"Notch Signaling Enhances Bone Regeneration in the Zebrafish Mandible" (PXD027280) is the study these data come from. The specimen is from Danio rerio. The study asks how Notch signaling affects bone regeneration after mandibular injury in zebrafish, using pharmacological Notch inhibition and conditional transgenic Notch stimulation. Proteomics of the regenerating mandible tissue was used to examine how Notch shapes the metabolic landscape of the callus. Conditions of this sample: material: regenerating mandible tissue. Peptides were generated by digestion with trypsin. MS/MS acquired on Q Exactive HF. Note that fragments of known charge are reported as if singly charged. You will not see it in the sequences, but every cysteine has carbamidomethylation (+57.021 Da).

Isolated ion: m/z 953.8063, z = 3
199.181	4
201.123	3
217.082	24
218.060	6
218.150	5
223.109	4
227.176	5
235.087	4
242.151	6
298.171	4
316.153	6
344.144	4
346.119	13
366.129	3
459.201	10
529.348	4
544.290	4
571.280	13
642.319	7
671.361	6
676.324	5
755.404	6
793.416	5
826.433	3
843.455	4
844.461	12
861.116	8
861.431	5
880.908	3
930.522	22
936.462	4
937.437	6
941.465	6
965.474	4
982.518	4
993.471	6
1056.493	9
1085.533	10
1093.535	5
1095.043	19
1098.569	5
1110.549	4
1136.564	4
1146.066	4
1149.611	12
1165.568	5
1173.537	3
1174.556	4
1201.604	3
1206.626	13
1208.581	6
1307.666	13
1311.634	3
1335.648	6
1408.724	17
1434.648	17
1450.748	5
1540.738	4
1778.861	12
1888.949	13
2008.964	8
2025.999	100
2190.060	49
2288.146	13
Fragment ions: 2026.00 y18+ | 1095.04 y19++ | 1408.72 y12+ | 1434.65 b13-NH3+ | 346.12 b3+ | 2288.15 y20+ | 1206.63 y10+ | 1307.67 y11+ | 1149.61 y9+ | 844.46 y6+ | 459.20 b4+ | 2008.96 y18-NH3+ | 671.36 b6+ | 242.15 int(QL) | 218.06 b2+ | 227.18 int(LL) | 529.35 y4+ | 199.18 int(LL-CO) | 936.46 y16++
Match: GCQLLVYPGAFNMTTGPAHWELLQR (99%)
Chemical formula: C129H195N35O35S2 | Calculated mass: 2858.3996 Da | Precursor error: -0.9 ppm | Bonds covered: 13 of 24 | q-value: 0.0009 | Protein: Omega-amidase NIT2 (nit2, Q4VBV9) | Observed mass: 2858.397 Da